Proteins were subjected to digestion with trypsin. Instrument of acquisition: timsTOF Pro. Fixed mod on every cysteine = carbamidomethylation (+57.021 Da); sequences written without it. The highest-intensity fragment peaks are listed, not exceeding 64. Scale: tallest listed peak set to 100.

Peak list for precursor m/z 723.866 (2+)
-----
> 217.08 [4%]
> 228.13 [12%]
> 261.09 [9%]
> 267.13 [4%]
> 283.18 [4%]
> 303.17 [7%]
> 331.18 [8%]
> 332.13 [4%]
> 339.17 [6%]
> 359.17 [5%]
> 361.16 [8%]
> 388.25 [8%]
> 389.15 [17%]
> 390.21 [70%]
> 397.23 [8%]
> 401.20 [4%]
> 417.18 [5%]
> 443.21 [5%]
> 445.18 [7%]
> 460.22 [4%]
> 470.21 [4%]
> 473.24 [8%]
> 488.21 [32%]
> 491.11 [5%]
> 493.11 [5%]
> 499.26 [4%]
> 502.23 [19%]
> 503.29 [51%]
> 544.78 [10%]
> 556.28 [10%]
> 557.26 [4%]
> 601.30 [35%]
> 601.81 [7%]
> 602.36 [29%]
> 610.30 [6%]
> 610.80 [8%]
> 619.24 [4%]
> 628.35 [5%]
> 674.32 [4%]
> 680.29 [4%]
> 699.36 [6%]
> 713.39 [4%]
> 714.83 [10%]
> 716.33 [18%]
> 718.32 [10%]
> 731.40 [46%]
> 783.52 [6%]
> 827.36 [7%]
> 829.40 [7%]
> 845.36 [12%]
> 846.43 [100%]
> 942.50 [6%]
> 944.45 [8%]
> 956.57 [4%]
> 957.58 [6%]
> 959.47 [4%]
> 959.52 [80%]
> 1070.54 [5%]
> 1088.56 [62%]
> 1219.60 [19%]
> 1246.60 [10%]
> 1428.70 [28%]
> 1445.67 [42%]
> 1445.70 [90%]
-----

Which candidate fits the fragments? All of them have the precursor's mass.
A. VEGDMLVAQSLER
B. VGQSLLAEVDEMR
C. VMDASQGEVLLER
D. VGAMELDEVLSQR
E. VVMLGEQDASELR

The peptide is VGAMELDEVLSQR (D). The matched b and y ions number 1 for A, 1 for B, 2 for C, 19 for D and 1 for E.

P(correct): 0.99
Ions assigned: 303.17 [y2]; 390.21 [y3]; 503.29 [y4]; 602.36 [y5]; 731.40 [y6]; 846.43 [y7]; 959.52 [y8]; 1088.56 [y9]; 544.78 [y9^2]; 1219.60 [y10]; 610.30 [y10^2]; 674.32 [y12^2]; 228.13 [b3]; 359.17 [b4]; 488.21 [b5]; 601.30 [b6]; 716.33 [b7]; 845.36 [b8]; 944.45 [b9]; 713.39 [y6-18]; 829.40 [y7-17]; 942.50 [y8-17]; 1070.54 [y9-18]; 470.21 [b5-18]; 827.36 [b8-18]; 331.18 [a4]; 460.22 [a5]; 261.09 [internal-ME]; 332.13 [internal-AME]; 389.15 [internal-GAME]; 610.80 [y10^2 iso1]